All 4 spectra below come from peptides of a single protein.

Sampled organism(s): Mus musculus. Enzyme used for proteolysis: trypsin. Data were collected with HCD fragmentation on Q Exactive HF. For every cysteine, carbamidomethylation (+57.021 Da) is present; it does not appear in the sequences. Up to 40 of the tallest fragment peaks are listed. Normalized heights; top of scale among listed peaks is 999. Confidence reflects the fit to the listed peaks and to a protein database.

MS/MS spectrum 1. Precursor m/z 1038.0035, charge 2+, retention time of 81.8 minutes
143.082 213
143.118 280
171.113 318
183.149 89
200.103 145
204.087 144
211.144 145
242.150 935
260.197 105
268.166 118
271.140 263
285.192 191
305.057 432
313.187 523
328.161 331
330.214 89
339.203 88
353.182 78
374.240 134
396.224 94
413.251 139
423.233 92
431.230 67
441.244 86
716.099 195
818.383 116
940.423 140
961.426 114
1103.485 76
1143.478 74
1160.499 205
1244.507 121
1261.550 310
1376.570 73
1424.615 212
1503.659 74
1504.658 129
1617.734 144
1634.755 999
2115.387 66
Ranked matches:
1) GIAAQPLYTGYCNYENKI	very strong, 99%
Ions assigned: 260.197: y2; 374.240: y3; 940.423: y7; 1103.485: y8; 1160.499: y9; 1261.550: y10; 1424.615: y11; 1634.755: y13; 171.113: b2; 242.150: b3; 313.187: b4; 441.244: b5; 1143.478: y9-NH3; 1617.734: y13-NH3; 423.233: b5-H2O; 143.118: a2; 285.192: a4; 413.251: a5; 143.082: int AA; 183.149: int PL-CO; 200.103: int AQ; 211.144: int PL; 271.140: int AAQ; 339.203: int QPL

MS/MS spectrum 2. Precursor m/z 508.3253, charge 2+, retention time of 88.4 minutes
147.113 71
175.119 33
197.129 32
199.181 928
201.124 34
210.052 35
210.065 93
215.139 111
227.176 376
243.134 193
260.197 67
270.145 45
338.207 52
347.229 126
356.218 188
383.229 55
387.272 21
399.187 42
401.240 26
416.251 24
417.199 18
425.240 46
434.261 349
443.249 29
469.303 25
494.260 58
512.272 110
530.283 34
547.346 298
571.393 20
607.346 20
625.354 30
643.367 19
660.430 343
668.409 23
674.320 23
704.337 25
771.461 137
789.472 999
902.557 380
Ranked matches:
1) ILEIISSLK	very strong, 99%
Ions assigned: 147.113: y1; 260.197: y2; 347.229: y3; 434.261: y4; 547.346: y5; 660.430: y6; 789.472: y7; 902.557: y8; 227.176: b2; 356.218: b3; 469.303: b4; 416.251: y4-H2O; 771.461: y7-H2O; 338.207: b3-H2O; 199.181: a2; 201.124: int IS; 215.139: int LE-CO; 243.134: int LE; 401.240: int IISS; 443.249: int EIIS

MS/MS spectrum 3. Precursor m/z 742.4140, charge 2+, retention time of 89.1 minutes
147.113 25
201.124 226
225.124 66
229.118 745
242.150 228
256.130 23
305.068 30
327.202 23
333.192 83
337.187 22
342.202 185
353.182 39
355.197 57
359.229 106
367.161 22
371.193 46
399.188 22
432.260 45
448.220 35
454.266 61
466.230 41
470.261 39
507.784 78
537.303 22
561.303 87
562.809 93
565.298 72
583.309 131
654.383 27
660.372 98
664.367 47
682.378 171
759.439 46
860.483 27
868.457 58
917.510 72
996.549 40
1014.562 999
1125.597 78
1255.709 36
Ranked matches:
1) VELQPGTVVEVWK	very strong, 99%
Ions assigned: 147.113: y1; 333.192: y2; 432.260: y3; 561.303: y4; 660.372: y5; 759.439: y6; 860.483: y7; 917.510: y8; 1014.562: y9; 507.784: y9^2; 1255.709: y11; 229.118: b2; 342.202: b3; 470.261: b4; 996.549: y9-H2O; 1125.597: y10-NH3; 562.809: y10-H2O^2; 201.124: a2; 242.150: int LQ; 256.130: int PGT; 353.182: int ELQ-H2O; 355.197: int PGTV; 371.193: int ELQ; 454.266: int PGTVV; 583.309: int PGTVVE

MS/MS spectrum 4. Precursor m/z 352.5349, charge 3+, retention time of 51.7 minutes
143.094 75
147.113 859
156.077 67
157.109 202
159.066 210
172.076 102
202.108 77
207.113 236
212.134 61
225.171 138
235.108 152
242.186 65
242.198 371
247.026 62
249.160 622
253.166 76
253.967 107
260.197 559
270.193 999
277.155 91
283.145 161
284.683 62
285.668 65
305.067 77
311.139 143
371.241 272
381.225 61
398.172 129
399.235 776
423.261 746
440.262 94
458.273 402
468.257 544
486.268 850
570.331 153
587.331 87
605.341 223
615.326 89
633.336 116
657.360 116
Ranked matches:
1) RLESFYIK	very strong, 99%
Ions assigned: 147.113: y1; 260.197: y2; 423.261: y3; 212.134: y3^2; 570.331: y4; 285.668: y4^2; 657.360: y5; 270.193: b2; 399.235: b3; 486.268: b4; 633.336: b5; 242.186: y2-H2O; 277.155: y4-NH3^2; 253.166: b2-NH3; 381.225: b3-H2O; 468.257: b4-H2O; 615.326: b5-H2O; 242.198: a2; 371.241: a3; 458.273: a4; 605.341: a5; 207.113: int SF-CO; 235.108: int SF; 283.145: int FY-CO; 311.139: int FY; 398.172: int SFY

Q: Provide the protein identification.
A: Beta-hexosaminidase subunit beta (Hexb, P20060).

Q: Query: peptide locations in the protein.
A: RLESFYIK (361-368), ILEIISSLK (370-378), VELQPGTVVEVWK (392-404), GIAAQPLYTGYCNYENKI (519-536).

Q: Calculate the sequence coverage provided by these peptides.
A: The coverage comes to 48 of 536 residues, or 9%.